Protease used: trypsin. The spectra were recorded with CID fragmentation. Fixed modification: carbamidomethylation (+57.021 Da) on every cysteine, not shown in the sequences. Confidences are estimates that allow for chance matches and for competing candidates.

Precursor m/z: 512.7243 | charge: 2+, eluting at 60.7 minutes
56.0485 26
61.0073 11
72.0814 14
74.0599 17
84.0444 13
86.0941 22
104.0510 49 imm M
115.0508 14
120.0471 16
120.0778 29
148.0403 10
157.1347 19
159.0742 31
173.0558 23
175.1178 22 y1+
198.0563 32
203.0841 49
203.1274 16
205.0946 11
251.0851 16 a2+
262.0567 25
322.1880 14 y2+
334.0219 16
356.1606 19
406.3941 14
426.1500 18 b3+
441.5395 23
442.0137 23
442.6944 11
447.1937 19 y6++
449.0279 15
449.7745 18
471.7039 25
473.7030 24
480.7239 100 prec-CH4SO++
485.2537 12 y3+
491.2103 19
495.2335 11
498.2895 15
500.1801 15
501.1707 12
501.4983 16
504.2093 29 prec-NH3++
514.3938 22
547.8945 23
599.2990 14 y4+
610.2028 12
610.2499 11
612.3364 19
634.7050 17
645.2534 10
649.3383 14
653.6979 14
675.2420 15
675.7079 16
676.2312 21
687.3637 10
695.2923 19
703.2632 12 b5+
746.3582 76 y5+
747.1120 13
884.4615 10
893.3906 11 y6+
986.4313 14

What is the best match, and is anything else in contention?
1. MM[Oxidation]FNYFR: probable, 95%
2. M[Oxidation]MFNYFR: unlikely, 5%

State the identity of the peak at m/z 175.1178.
That peak, m/z 175.1178, is y1+: the last residue (R), charge 1+.

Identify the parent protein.
NADH dehydrogenase, subunit CD (Ubiquinone) (nuoCD, I3R386), residues 332 to 338.

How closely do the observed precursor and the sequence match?
Theoretical m/z = 512.7226, thus error = +3.3 ppm.

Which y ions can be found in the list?
y1, y2, y3, y4, y5 and y6.